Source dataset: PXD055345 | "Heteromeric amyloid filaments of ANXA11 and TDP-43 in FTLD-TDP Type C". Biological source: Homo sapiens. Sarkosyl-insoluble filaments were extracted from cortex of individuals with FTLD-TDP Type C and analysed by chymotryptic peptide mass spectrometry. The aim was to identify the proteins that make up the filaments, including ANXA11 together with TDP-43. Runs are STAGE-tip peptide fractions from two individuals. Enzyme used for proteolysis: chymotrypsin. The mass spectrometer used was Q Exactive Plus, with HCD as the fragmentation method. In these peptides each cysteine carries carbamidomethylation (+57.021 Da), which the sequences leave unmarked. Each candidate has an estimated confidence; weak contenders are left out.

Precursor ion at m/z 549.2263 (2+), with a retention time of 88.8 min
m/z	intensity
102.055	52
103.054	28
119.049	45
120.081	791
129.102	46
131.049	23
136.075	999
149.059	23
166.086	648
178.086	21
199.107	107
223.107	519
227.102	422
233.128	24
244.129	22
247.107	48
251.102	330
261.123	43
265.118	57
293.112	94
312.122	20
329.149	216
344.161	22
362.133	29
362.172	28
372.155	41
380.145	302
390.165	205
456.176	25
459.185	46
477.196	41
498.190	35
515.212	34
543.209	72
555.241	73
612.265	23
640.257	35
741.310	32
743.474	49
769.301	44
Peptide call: SYEYPEYF
How sure: 99%
Also possible: none found
Modified residues: none
Elemental formula: C54H64N8O17
Bonds covered: 6 of 7
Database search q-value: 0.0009
Source protein: Very-long-chain 3-oxoacyl-CoA reductase (HSD17B12, Q53GQ0)
Organism: Homo sapiens
Fragment annotation: 166.086 -> y1, 329.149 -> y2, 555.241 -> y4, 251.102 -> b2, 380.145 -> b3, 543.209 -> b4, 640.257 -> b5, 769.301 -> b6, 362.133 -> b3-H2O, 223.107 -> a2, 515.212 -> a4, 612.265 -> a5, 741.310 -> a6, 199.107 -> internal PE-CO, 227.102 -> internal PE, 233.128 -> internal YP-CO, 261.123 -> internal YP, 265.118 -> internal YE-CO, 293.112 -> internal YE, 372.155 -> internal EYP-H2O, 390.165 -> internal EYP, 456.176 -> internal YEY, 102.055 -> immonium E, 120.081 -> immonium F, 136.075 -> immonium Y